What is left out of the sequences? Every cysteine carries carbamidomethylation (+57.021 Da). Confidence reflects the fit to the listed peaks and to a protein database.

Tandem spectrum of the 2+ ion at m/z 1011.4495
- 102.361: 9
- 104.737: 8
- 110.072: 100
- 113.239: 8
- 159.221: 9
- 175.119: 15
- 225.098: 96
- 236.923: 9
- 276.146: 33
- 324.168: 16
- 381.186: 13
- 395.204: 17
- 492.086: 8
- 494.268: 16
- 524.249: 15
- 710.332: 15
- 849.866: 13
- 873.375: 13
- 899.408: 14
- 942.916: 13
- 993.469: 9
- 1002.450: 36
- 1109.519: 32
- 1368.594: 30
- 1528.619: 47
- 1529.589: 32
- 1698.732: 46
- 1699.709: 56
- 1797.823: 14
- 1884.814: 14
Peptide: HSVGICGSDVHYWEYGR, secure, 99%
Modifications: only the fixed ones
Monoisotopic mass: 2020.8850 Da
Mass error: -0.3 ppm
Backbone bonds with an ion: 12 of 16
Protein: Sorbitol dehydrogenase (SORD, Q00796)
Protein positions: 40-56
Taxon: Homo sapiens
Precursor neutral mass: 2020.884 Da
Residues whose order the peaks leave open: G7-D9, V10-H11, Y15-G16
Peak identities: 110.072 -> Imm-H, 175.119 -> y1, 225.098 -> b2, 324.168 -> b3, 381.186 -> b4, 395.204 -> y3, 494.268 -> b5, 524.249 -> y4, 710.332 -> y5, 849.866 -> y14²⁺, 873.375 -> y6, 899.408 -> y15²⁺, 942.916 -> y16²⁺, 1002.450 -> parent-H2O²⁺, 1109.519 -> y8, 1368.594 -> y11, 1528.619 -> y12, 1698.732 -> y14, 1797.823 -> y15, 1884.814 -> y16

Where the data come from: Species sampled: Homo sapiens. How were the ions fragmented? By HCD.